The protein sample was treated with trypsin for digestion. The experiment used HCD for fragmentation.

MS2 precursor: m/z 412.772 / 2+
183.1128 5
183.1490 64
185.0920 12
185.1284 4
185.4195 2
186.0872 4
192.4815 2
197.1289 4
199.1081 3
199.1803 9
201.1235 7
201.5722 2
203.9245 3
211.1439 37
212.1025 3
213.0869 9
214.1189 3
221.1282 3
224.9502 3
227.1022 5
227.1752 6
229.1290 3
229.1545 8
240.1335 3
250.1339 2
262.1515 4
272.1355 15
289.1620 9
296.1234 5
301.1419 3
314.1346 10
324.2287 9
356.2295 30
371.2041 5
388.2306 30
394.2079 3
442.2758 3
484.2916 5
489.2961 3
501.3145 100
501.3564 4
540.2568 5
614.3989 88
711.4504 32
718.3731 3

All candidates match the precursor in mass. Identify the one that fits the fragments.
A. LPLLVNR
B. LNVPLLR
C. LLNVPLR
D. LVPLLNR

Answer: A

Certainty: near certain, 99%
What each peak is: 501.3145 y4+, 614.3989 y5+, 183.1490 a2+, 211.1439 b2+, 711.4504 y6+, 388.2306 y3+, 356.2295 y6++, 272.1355 y2-NH3+, 199.1803 internal LL-CO, 324.2287 b3+, 289.1620 y2+, 227.1752 internal LL, 371.2041 y3-NH3+, 484.2916 y4-NH3+, 214.1189 internal VN